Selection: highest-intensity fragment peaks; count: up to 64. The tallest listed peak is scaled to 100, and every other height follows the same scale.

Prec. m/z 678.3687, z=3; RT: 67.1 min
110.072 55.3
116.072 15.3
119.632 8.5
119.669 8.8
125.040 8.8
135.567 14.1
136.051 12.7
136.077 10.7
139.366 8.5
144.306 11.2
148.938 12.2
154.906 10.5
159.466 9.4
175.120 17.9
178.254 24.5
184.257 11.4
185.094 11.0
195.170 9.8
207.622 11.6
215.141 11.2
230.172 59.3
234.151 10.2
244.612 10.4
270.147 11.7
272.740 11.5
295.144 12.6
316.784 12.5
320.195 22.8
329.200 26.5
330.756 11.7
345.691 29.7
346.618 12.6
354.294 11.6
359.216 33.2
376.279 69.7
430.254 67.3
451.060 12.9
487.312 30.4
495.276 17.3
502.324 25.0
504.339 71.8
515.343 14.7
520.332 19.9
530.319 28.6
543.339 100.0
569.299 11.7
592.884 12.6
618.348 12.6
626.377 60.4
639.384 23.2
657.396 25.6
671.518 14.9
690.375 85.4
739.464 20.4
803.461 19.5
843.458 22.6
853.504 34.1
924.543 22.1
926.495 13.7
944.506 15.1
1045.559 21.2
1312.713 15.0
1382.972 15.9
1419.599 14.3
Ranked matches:
#1 (tmt)-EAIM(ox)LNATTGEH(ox)QK(tmt)	medium
Peak assignments: 110.07: imm(H) | 230.17: tag ion | 329.20: y3++ | 359.22: b1+ | 376.28: y1+ | 430.25: b2+ | 487.31: y2-NH3+ | 504.34: y2+ | 515.34: a3+ | 543.34: b3+ | 626.38: b4-CH4SO+ | 639.38: y3-H2O+ | 657.40: y3+ | 690.38: b4+ | 739.46: b5-CH4SO+ | 803.46: b5+ | 843.46: y5+ | 853.50: b6-CH4SO+ | 924.54: b7-CH4SO+ | 926.50: y6-H2O+ | 944.51: y6+ | 1045.56: y7+ | 1312.71: b11-CH4SO+

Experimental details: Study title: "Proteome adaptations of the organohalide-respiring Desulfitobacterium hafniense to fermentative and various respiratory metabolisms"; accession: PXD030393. Sample organism: Desulfitobacterium hafniense DCB-2. Sample details: strain: DCB-2; material: cells; extract: OFF-Gel peptide fraction; fraction: 04. The protease used was trypsin. Fragmentation by HCD; spectra measured on Orbitrap Fusion Lumos.